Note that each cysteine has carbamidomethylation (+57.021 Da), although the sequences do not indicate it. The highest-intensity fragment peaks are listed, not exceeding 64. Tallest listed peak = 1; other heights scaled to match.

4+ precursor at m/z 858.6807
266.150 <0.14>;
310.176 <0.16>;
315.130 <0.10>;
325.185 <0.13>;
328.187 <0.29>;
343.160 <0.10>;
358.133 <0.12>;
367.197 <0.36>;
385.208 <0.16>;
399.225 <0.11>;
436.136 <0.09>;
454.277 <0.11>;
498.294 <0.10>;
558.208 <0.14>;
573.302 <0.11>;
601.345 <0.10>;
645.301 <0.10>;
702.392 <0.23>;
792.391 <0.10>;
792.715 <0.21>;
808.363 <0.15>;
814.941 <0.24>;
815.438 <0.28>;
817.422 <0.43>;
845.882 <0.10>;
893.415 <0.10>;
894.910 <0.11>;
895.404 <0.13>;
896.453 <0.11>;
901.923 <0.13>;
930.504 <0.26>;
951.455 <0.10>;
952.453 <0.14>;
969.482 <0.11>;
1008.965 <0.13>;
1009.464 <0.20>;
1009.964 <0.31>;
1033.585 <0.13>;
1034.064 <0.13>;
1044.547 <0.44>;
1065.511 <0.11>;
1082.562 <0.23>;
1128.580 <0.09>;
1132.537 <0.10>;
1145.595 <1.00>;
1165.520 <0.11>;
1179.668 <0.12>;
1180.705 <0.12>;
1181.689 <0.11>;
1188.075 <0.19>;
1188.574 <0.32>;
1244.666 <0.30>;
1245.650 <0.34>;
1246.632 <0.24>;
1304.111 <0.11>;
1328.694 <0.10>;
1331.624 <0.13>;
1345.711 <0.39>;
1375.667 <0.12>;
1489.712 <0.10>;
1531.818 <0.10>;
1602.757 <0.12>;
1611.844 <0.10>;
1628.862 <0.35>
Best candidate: AENNEYSVTGHYPLNLPSVTVTNLDTFGHLK picked at isotope +1
Estimated confidence: 90%
PTMs: none
Formula: C153H232N40O50
From protein: Neurabin-1 (PPP1R9A, Q9ULJ8)
Protein's organism: Homo sapiens
Marked peaks: 315.130 [b3], 325.185 [int. PLN], 343.160 [int. NLD], 358.133 [int. ENN], 385.208 [int. PSVT], 454.277 [y4], 573.302 [y10++], 601.345 [y5], 702.392 [y6], 814.941 [y15++], 815.438 [y15++ M+1], 817.422 [y7], 893.415 [b16-NH3++], 901.923 [b16++], 930.504 [y8], 1044.547 [y9], 1128.580 [y10-NH3], 1145.595 [y10], 1244.666 [y11], 1328.694 [y12-NH3], 1345.711 [y12], 1531.818 [y14], 1611.844 [y15-NH3], 1628.862 [y15]

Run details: Taxonomy: Homo sapiens. Conditions of this sample: run type: fraction series; strain: Hep3B; material: cells; health: hepatocellular carcinoma; method: Q Exactive, data-dependent LC-MS/MS; fraction: fraction 13. Fragmentation: HCD.